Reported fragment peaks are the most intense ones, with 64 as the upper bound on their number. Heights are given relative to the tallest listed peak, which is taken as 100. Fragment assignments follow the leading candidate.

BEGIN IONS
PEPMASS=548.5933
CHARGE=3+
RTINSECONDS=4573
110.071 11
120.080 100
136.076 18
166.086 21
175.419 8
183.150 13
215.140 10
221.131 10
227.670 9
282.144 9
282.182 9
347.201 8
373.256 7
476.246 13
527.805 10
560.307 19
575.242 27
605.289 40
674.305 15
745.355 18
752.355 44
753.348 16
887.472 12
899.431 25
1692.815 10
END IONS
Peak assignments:
  120.08 imm. F
  136.08 imm. Y
  347.20 y3
  476.25 y4
  575.24 b6
  605.29 y5
  674.31 b7
  745.36 b8
  752.36 y6
  899.43 y7
Peptide matches: {"PDYGAAVAFFEETAR": "99%"}
Modified residues: none; Formula: C75H106N18O24; Monoisotopic mass: 1642.7627 Da; Precursor error: -2.8 ppm; Explained intensity: 64%; Bond coverage: 7 of 14; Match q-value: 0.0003; Protein match: Aminoacylase-1 (ACY1, Q03154); Residues: 29-43; Protein's organism: Homo sapiens; Residues whose order the peaks leave open: P1-A6, T13-R15

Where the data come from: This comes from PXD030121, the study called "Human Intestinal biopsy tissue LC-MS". The sample comes from Homo sapiens. Recorded for this sample: material: colon biopsy tissue; clinical group: severe ulcerative colitis; treatment: none (no infliximab history). Digestion enzyme: trypsin. Which instrument and fragmentation? Orbitrap Exploris 480 and HCD.